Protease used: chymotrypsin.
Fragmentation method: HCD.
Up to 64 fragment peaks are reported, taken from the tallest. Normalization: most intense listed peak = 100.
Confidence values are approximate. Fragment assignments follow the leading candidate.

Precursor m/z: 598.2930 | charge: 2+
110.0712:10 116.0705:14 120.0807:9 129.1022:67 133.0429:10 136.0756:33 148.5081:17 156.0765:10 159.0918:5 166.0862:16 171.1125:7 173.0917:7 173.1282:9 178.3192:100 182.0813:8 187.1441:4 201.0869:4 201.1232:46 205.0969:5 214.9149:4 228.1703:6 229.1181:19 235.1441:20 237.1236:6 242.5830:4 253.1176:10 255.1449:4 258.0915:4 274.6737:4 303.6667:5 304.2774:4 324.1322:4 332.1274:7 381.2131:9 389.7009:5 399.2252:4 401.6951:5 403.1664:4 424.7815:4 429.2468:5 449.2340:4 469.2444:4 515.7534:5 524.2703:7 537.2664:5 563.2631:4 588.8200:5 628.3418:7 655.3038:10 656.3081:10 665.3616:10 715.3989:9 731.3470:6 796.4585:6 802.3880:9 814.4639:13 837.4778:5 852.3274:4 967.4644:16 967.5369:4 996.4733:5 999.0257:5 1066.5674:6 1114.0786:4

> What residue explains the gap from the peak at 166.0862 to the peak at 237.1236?
Observed 71.0374, residue mass 71.0371, matched to alanine (A).

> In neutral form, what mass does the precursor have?
Mass (neutral) 1194.571 Da, computed as (m/z − 1.00728) × 2.

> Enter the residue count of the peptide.
Number of residues: 11.

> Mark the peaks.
{"120.0807": "F immonium", "166.0862": "y1+", "201.1232": "a2+", "229.1181": "b2+", "237.1236": "y2+", "332.1274": "b3+", "403.1664": "b4+", "429.2468": "internal KGDK", "515.7534": "b10++", "537.2664": "y5+", "665.3616": "y6+", "967.4644": "y9+"}

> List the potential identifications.
DLCAQKGDKAF - almost certain, 99%